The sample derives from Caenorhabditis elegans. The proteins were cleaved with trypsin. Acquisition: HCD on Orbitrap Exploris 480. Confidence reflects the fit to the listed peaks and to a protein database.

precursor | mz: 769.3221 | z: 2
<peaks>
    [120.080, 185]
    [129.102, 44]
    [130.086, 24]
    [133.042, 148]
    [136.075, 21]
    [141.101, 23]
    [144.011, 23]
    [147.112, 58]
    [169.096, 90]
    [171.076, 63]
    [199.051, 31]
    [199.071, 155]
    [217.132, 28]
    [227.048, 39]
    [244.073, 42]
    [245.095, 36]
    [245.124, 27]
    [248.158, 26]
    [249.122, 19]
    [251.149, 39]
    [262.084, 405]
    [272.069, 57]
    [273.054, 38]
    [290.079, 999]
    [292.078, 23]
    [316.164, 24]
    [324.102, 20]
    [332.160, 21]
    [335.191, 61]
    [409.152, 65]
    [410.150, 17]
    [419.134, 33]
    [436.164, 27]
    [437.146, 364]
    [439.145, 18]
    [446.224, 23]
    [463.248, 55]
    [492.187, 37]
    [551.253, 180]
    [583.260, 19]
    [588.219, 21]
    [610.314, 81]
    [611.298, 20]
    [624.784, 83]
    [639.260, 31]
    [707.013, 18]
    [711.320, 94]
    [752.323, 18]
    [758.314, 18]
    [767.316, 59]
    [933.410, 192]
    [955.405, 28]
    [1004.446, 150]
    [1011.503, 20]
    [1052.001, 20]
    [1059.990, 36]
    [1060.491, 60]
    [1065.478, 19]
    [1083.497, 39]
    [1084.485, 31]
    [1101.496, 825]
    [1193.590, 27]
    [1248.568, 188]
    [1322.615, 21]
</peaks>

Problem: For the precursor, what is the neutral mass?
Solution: First m/z − 1.00728, then × 2: 1536.630 Da.

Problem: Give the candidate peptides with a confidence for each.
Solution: C[Carbamidomethyl]EFPAYC[Carbamidomethyl]FQSTK (probable, 90%)

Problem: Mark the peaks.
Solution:
  147.112 y1 +K
  248.158 y2 +T
  335.191 y3 +S
  463.248 y4 +Q
  610.314 y5 +F
  933.410 y7 +YC[Carbamidomethyl]
  1004.446 y8 +A
  1101.496 y9 +P
  551.253 y9(2+)
  1248.568 y10 +F
  624.784 y10(2+)
  290.079 b2 +C[Carbamidomethyl]E
  437.146 b3 +F
  129.102 y1-18
  130.086 y1-17
  446.224 y4-17
  1083.497 y9-18
  272.069 b2-18
  419.134 b3-18
  133.042 a1
  262.084 a2
  409.152 a3
  141.101 internal PA-28
  169.096 internal PA
  316.164 internal FPA
  324.102 internal YC[Carbamidomethyl]
  332.160 internal PAY
  436.164 internal C[Carbamidomethyl]FQ
  492.187 internal PAYC[Carbamidomethyl]
  639.260 internal PAYC[Carbamidomethyl]F
  767.316 internal PAYC[Carbamidomethyl]FQ
  120.080 imm F
  136.075 imm Y

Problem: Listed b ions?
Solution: b2 and b3.

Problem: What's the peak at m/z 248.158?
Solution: Assignment for m/z 248.158: y2, i.e. the last 2 residues (TK), charge 1+.

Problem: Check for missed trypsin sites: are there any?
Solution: No missed sites.

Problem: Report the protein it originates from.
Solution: Fatty acid synthase (fasn-1, P91871), residues 2371 to 2382.